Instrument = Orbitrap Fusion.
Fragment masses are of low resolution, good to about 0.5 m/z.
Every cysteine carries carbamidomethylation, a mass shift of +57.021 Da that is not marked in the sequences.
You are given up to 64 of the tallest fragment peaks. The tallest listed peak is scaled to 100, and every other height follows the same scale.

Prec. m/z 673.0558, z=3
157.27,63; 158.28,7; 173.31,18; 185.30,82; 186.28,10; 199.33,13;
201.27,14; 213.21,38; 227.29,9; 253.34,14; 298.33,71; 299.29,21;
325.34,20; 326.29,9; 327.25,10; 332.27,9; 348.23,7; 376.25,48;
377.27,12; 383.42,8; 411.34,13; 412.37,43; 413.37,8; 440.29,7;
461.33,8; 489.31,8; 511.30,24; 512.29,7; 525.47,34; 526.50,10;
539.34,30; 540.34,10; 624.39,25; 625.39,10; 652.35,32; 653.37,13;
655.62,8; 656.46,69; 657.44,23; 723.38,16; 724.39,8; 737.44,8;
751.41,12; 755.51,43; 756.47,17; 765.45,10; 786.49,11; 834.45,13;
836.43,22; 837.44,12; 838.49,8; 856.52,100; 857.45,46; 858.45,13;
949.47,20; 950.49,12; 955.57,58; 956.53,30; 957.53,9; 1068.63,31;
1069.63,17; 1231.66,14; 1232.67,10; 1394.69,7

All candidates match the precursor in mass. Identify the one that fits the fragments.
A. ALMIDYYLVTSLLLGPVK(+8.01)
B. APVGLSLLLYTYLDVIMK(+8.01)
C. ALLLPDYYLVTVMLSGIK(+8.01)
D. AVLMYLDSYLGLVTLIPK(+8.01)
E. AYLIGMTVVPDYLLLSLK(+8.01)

Choose C, ALLLPDYYLVTVMLSGIK(+8.01).

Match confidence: confident, 99%
Annotation: {"y8": 856.52, "b2": 185.30, "b3": 298.33, "y6": 656.46, "a2": 157.27, "y9": 955.57, "y8 isotope": 857.45, "y7": 755.51, "y4": 412.37, "y5": 525.47, "y10": 1068.63, "y9 isotope": 956.53, "y6 isotope": 657.44, "b8": 949.47, "y3": 325.34, "y10 isotope": 1069.63, "y7 isotope": 756.47, "y11": 1231.66, "b4": 411.34, "b8 isotope": 950.49, "b7": 786.49, "y5 isotope": 526.50, "y11 isotope": 1232.67, "y4 isotope": 413.37, "y7-H2O": 737.44, "a4": 383.42, "y12": 1394.69}